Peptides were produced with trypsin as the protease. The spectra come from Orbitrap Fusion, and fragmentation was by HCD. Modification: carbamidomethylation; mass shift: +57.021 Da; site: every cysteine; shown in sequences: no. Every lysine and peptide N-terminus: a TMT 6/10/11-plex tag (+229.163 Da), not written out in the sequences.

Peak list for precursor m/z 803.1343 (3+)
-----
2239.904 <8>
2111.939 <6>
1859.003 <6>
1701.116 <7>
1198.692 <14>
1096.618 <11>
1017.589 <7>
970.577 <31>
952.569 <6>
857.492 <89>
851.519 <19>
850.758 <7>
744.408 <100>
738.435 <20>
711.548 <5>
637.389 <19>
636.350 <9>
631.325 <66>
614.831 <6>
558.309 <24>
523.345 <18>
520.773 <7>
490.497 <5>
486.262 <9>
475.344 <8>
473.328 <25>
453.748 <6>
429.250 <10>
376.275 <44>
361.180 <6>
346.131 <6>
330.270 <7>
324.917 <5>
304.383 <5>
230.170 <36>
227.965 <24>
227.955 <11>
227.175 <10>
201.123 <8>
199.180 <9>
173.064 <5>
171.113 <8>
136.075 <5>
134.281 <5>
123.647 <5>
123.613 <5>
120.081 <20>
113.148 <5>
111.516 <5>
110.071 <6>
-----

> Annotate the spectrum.
* 376.28 = y1
* 523.35 = y2
* 637.39 = y3
* 738.44 = y4
* 851.52 = y5
* 952.57 = y6
* 1096.62 = y8
* 631.33 = b5
* 744.41 = b6
* 857.49 = b7
* 970.58 = b8
* 1198.69 = b10
* 171.11 = int LG
* 199.18 = int LI-28
* 227.18 = int LI
* 120.08 = immonium F
* 230.17 = cleaved tag

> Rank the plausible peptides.
AASGDLIIIDLGSTLTNFK (firm, 99%)

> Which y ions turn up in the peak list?
y1, y2, y3, y4, y5, y6 and y8.